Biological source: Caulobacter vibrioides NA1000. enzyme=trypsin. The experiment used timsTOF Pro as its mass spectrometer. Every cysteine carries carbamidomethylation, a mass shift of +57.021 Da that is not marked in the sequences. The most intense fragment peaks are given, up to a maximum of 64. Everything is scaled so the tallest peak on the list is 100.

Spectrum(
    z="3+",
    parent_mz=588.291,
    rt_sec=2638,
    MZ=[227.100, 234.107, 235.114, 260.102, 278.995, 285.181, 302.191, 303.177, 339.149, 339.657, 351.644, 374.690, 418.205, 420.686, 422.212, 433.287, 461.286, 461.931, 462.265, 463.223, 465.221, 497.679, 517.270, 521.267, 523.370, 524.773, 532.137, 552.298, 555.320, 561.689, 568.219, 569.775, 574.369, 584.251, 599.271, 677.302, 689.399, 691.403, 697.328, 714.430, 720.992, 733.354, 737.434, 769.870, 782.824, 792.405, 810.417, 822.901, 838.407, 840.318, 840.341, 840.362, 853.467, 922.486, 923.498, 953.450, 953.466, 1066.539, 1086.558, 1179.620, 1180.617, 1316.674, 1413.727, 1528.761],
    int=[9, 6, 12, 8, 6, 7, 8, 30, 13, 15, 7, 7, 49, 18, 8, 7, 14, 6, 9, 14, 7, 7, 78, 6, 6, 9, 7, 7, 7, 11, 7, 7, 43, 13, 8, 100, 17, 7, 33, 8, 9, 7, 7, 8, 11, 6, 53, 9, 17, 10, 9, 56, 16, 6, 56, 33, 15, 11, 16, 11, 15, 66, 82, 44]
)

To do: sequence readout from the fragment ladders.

Since the precursor at m/z 588.291 has charge 3+, its neutral mass is 1761.851 Da.

Here is the y series, read from the C-terminus and starting from water plus a proton (19.018):
y2 303.177: +284.159 = possibly Q + R (order not shown)
y3 418.205: +115.028 = D
y4 517.270: +99.065 = V
y5 677.302: +160.032 = C(+57.02)
y6 840.362: +163.060 = Y
y7 953.450: +113.088 = L/I
y8 1066.539: +113.089 = L/I
y9 1179.620: +113.081 = L/I
y10 1316.674: +137.054 = H
y11 1413.727: +97.053 = P
y12 1528.761: +115.034 = D
Final y -> MH+: 234.10 = possibly A + Y, or F + S, or H + P (order not shown)

b ions, from the N-terminus, starting at a proton (1.007):
b 584.251: +583.244 = an unassigned stretch
b 697.328: +113.077 = L/I
b 810.417: +113.089 = L/I
b 923.498: +113.081 = L/I
b 1086.558: +163.060 = Y

Putting the steps together: [234.10]DPHLLLYCVD[284.159]. This is not a full sequence. Read L as L or I.

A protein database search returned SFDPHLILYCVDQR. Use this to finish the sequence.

234.10 Da is SF, whose residues add up to 234.100.
284.159 Da is QR, whose residues add up to 284.160.
The peptide's calculated mass is 1761.851 Da.

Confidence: firm
Marked peaks: 303.177 [y2], 418.205 [y3], 517.270 [y4], 677.302 [y5], 339.149 [y5^2], 840.362 [y6], 420.686 [y6^2], 953.450 [y7], 1066.539 [y8], 1179.620 [y9], 1316.674 [y10], 1413.727 [y11], 1528.761 [y12], 838.407 [y13^2], 584.251 [b5], 697.328 [b6], 810.417 [b7], 923.498 [b8], 1086.558 [b9], 524.773 [y8-18^2], 792.405 [b7-18], 461.286 [int PHLI], 574.369 [int PHLIL], 737.434 [int PHLILY], 1180.617 [y9 isotope]